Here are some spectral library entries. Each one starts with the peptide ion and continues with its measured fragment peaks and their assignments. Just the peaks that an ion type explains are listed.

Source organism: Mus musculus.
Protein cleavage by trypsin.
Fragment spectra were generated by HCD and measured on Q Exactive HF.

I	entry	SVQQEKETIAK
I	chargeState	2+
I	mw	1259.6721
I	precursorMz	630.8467
│ m/e │ Relative │ Annotation │
│ 129.103 │ 46 │ y1-H2O │
│ 130.087 │ 28 │ y1-NH3 │
│ 147.113 │ 30 │ y1 │
│ 159.113 │ 100 │ a2 │
│ 187.108 │ 19 │ b2 │
│ 200.140 │ 8 │ y2-H2O │
│ 201.124 │ 3 │ y2-NH3 │
│ 218.150 │ 32 │ y2 │
│ 228.135 │ 3 │ int VQ │
│ 240.135 │ 8 │ int EK-H2O │
│ 257.125 │ 7 │ int QQ │
│ 258.145 │ 6 │ int EK │
│ 315.166 │ 8 │ b3 │
│ 331.234 │ 4 │ y3 │
│ 368.158 │ 4 │ int QQE-H2O │
│ 386.167 │ 5 │ int QQE │
│ 432.282 │ 12 │ y4 │
│ 443.225 │ 4 │ b4 │
│ 472.276 │ 3 │ int KETI │
│ 528.789 │ 10 │ y9-H2O++ │
│ 529.281 │ 11 │ y9-NH3++ │
│ 543.314 │ 6 │ y5-H2O │
│ 561.325 │ 10 │ y5 │
│ 572.268 │ 5 │ b5 │
│ 689.421 │ 9 │ y6 │
│ 800.458 │ 3 │ y7-H2O │
│ 818.464 │ 13 │ y7 │
│ 829.401 │ 4 │ b7 │
│ 912.443 │ 8 │ b8-H2O │
│ 929.497 │ 8 │ y8-NH3 │
│ 930.447 │ 6 │ b8 │
│ 946.523 │ 11 │ y8 │
│ 1056.575 │ 3 │ y9-H2O │
│ 1057.555 │ 10 │ y9-NH3 │
│ 1074.582 │ 7 │ y9 │
//
ID confidence: 99%

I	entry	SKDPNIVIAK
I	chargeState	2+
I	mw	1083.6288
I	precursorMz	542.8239
│ m/e │ Relative │ Annotation │
│ 129.103 │ 100 │ y1-H2O │
│ 130.086 │ 9 │ y1-NH3 │
│ 147.113 │ 12 │ y1 │
│ 198.124 │ 6 │ b2-H2O │
│ 199.108 │ 9 │ b2-NH3 │
│ 200.140 │ 7 │ y2-H2O │
│ 201.124 │ 2 │ y2-NH3 │
│ 216.135 │ 19 │ b2 │
│ 218.150 │ 16 │ y2 │
│ 313.151 │ 7 │ b3-H2O │
│ 325.187 │ 30 │ int PNI │
│ 326.244 │ 3 │ int IVI │
│ 327.130 │ 10 │ int DPN │
│ 327.203 │ 3 │ int NIV │
│ 331.161 │ 18 │ b3 │
│ 331.234 │ 14 │ y3 │
│ 424.256 │ 24 │ int PNIV │
│ 430.303 │ 11 │ y4 │
│ 440.214 │ 16 │ int DPNI │
│ 537.340 │ 8 │ int PNIVI │
│ 608.378 │ 3 │ int PNIVIA │
│ 655.342 │ 5 │ b6 │
│ 657.430 │ 3 │ y6 │
│ 754.412 │ 3 │ b7 │
│ 754.483 │ 29 │ y7 │
│ 869.510 │ 12 │ y8 │
//
ID confidence: 99%